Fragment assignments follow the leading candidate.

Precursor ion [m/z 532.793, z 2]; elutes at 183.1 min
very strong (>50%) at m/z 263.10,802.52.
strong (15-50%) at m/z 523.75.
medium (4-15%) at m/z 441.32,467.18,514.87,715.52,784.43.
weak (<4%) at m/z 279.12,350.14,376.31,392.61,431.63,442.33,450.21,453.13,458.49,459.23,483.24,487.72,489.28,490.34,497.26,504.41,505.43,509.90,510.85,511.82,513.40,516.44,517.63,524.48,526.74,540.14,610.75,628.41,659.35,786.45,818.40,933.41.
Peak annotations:
y2 +PF: 263.10
y3 +S: 350.14
b3 +[+229.1629]-AVL: 513.40
b4 +D: 628.41
b5 +S: 715.52
b6 +S: 802.52
b6-H2O: 784.43
precursor-H2O^2: 523.75
Proposed peptide: [+229.1629]-AVLDSSPF 95%
Formula: C46[13C]4H78N9[15N]O15 | Explained intensity: 72% | Cleavages seen: 4 of 7 | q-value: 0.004 | Neutral mass: 1063.571 Da

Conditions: This one is from Rattus norvegicus. Conditions of this sample: strain: Han Wistar (RjHan:WI); time: 12 weeks on diet; diet: CDAA and CSAA animals mixed in one TMT plex. Digested with trypsin. Instrument: Orbitrap Fusion Lumos, CID. Fragment tolerance: 0.5 m/z.